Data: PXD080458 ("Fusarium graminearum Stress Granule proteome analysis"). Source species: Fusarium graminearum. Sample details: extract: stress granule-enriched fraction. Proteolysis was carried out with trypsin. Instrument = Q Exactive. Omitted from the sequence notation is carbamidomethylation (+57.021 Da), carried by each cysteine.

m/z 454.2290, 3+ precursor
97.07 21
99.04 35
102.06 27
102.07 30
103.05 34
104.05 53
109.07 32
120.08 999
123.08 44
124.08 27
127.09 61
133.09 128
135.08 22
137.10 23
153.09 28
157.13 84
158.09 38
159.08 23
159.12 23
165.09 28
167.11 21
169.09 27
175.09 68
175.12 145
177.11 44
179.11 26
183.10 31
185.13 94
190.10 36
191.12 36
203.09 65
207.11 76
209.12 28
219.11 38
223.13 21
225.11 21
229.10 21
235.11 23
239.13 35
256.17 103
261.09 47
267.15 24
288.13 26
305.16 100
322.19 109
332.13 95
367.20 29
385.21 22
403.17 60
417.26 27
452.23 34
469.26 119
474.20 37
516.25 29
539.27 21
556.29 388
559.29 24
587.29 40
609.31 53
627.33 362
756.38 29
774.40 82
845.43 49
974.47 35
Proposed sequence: LAAMEAFASFFR
Estimated confidence: confident
PTMs: none; Molecular formula: C64H93N15O16S; Theoretical neutral mass: 1359.6645 Da; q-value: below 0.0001; Protein match: Importin N-terminal domain-containing protein (FUG_LOCUS562625, A0A2H3GSJ2); Protein's organism: Gibberella zeae; Neutral mass: 1359.665 Da; Residues the ladder does not order: L1-A2
Labelled peaks:
97.07 21 unknown
99.04 35 unknown
102.06 27 imm. E
102.07 30 unknown
103.05 34 unknown
104.05 53 imm. M
109.07 32 unknown
120.08 999 imm. F
123.08 44 unknown
124.08 27 unknown
127.09 61 unknown
133.09 128 unknown
135.08 22 unknown
137.10 23 unknown
153.09 28 unknown
157.13 84 a2
158.09 38 y1-17
159.08 23 internal-AS
159.12 23 unknown
165.09 28 unknown
167.11 21 unknown
169.09 27 unknown
175.09 68 internal-AM-28
175.12 145 y1
177.11 44 unknown
179.11 26 unknown
183.10 31 unknown
185.13 94 b2
190.10 36 unknown
191.12 36 internal-AF-28
203.09 65 internal-AM
207.11 76 internal-SF-28
209.12 28 unknown
219.11 38 internal-AF
223.13 21 unknown
225.11 21 unknown
229.10 21 unknown
235.11 23 internal-SF
239.13 35 unknown
256.17 103 b3
261.09 47 internal-ME
267.15 24 unknown
288.13 26 unknown
305.16 100 y2-17
322.19 109 y2
332.13 95 internal-AME
367.20 29 unknown
385.21 22 unknown
403.17 60 internal-AAME
417.26 27 unknown
452.23 34 y3-17
469.26 119 y3
474.20 37 unknown
516.25 29 b5
539.27 21 unknown
556.29 388 y4
559.29 24 a6
587.29 40 b6
609.31 53 y5-18
627.33 362 y5
756.38 29 y6-18
774.40 82 y6
845.43 49 y7
974.47 35 y8